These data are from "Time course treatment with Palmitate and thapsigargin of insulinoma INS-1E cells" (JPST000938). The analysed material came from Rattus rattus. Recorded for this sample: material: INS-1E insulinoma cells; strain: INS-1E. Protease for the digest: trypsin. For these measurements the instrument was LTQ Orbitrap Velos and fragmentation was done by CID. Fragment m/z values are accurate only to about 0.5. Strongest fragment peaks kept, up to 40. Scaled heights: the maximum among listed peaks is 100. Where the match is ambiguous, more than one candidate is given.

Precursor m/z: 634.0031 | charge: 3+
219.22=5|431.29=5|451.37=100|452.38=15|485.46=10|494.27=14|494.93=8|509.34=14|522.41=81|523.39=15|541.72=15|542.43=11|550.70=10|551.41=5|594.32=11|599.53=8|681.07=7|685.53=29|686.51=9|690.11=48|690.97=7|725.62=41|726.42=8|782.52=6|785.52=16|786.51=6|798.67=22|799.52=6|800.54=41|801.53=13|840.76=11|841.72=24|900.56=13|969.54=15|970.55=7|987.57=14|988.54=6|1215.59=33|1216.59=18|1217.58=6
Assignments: y1 = 451.37, y2 = 522.41, y3 = 685.53, y4 = 800.54, b2 = 509.34, b4 = 785.52, b5 = 900.56, b6 = 987.57, b6++ = 494.27, b7++ = 550.70, b8 = 1215.59, b9++ = 690.11, b10++ = 725.62, y4-H2O = 782.52, b6-H2O = 969.54, b6-H2O++ = 485.46, b8-H2O++ = 599.53, b9-H2O++ = 681.07, y1 iso1 = 452.38, y2 iso1 = 523.39, y3 iso1 = 686.51, b4 iso1 = 786.51, y4 iso1 = 801.53, b6-H2O iso1 = 970.55, b6 iso1 = 988.54, b8 iso1 = 1216.59
Rank 1: (+304.21)-GM(+15.99)IYDSLDYAK(+304.21) (confidence 0.99)
Mods: an iTRAQ 8-plex tag on the N-terminus, oxidation on M2 and an iTRAQ 8-plex tag on K11 | Elemental formula: C71[13C]14H134N18[15N]2O26S | Precursor error: -1.8 ppm | Intensity explained: 80% | Stretches of unproven order: G1-M2, I3-Y4